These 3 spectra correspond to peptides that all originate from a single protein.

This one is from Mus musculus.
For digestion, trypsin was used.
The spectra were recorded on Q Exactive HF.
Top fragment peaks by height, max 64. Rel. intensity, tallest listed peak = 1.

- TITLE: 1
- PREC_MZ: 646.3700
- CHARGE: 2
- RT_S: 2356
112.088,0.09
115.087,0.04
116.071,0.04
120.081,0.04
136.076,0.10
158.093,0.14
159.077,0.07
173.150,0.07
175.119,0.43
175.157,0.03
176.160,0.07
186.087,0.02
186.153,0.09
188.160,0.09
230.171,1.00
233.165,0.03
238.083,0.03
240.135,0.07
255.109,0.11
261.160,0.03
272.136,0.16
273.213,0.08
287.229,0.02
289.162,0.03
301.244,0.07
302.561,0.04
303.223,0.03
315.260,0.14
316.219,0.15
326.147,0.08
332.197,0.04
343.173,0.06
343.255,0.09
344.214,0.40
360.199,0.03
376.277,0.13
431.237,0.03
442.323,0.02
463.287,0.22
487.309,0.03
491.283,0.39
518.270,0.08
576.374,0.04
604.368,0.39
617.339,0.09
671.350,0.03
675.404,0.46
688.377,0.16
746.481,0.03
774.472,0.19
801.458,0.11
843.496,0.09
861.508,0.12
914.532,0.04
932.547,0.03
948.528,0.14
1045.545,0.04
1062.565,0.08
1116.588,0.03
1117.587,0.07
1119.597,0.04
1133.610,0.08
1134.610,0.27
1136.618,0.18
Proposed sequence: [+229.1629]-NFIAVSAANR, probability 0.99
Peak assignments: 112.088 immonium R-NH3, 120.081 immonium F, 158.093 y1-NH3, 159.077 int(SA), 175.119 y1, 186.087 int(AN), 230.171 intact tag, 233.165 int(FI-CO), 261.160 int(FI), 272.136 y2-NH3, 289.162 y2, 316.219 a1, 332.197 int(FIA), 343.173 y3-NH3, 344.214 b1, 360.199 y3, 431.237 y4, 463.287 a2, 491.283 b2, 518.270 y5, 576.374 a3, 604.368 b3, 617.339 y6, 671.350 y7-NH3, 675.404 b4, 688.377 y7, 746.481 a5, 774.472 b5, 801.458 y8, 843.496 b6-H2O, 861.508 b6, 914.532 b7-H2O, 932.547 b7, 948.528 y9

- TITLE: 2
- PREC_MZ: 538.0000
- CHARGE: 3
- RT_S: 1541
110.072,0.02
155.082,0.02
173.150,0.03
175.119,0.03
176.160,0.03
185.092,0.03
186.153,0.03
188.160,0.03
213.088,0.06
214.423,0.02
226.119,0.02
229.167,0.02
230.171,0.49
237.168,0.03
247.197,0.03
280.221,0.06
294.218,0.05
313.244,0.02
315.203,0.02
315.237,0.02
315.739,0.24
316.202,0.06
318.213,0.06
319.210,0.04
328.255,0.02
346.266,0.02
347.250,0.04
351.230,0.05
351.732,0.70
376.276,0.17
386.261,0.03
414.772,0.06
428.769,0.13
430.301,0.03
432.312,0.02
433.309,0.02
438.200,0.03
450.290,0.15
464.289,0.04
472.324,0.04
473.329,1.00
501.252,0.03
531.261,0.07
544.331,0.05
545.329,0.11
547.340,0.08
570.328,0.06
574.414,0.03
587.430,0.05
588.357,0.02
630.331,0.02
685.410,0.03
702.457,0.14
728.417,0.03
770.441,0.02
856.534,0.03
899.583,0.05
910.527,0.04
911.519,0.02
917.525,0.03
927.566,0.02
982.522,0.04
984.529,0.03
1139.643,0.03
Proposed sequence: [+229.1629]-K[+229.1629]DPGAPDPK[+229.1629], probability 0.90
Peak assignments: 155.082 int(PG), 185.092 int(DP-CO), 213.088 int(DP), 226.119 int(PGA), 230.171 intact tag, 237.168 y2++, 294.218 b1++, 351.732 b2++, 376.276 y1, 428.769 b4++, 438.200 int(PGAPD), 464.289 b5++, 473.329 y2, 570.328 b7++, 587.430 b1, 588.357 y3, 685.410 y4, 702.457 b2, 856.534 b4, 910.527 y7, 927.566 b5, 1139.643 b7

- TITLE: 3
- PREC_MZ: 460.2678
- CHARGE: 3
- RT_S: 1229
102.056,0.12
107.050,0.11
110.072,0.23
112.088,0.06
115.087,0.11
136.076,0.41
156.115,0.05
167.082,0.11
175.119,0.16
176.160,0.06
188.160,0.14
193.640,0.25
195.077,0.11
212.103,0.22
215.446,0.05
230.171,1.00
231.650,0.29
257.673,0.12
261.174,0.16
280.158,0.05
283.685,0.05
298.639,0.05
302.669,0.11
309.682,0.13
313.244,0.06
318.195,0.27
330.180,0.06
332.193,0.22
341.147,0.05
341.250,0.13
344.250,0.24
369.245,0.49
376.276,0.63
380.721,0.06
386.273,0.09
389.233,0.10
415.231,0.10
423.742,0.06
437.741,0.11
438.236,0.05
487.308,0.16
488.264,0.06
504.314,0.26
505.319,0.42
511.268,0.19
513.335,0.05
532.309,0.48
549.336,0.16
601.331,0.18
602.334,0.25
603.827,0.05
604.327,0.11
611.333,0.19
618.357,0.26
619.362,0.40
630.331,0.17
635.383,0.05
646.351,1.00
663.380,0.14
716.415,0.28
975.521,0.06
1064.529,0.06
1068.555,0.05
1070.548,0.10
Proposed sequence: [+229.1629]-RYNPNEK[+229.1629], probability 0.99
Peak assignments: 102.056 immonium E, 112.088 immonium R-NH3, 136.076 immonium Y, 193.640 b1++, 212.103 int(NP), 230.171 intact tag, 332.193 b3++, 341.147 int(PNE), 376.276 y1, 380.721 b4++, 386.273 b1, 437.741 b5++, 487.308 y2-H2O, 488.264 y6-H2O++, 505.319 y2, 532.309 b2-NH3, 549.336 b2, 602.334 y3-NH3, 619.362 y3, 635.383 a3, 646.351 b3-NH3, 663.380 b3, 716.415 y4

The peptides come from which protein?
Myosin light chain kinase 2, skeletal/cardiac muscle (Mylk2, Q8VCR8).

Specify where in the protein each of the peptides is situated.
KDPGAPDPK (52-60), RYNPNEK (449-455), NFIAVSAANR (589-598).

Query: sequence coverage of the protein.
26 of 613 residues, which is 4%.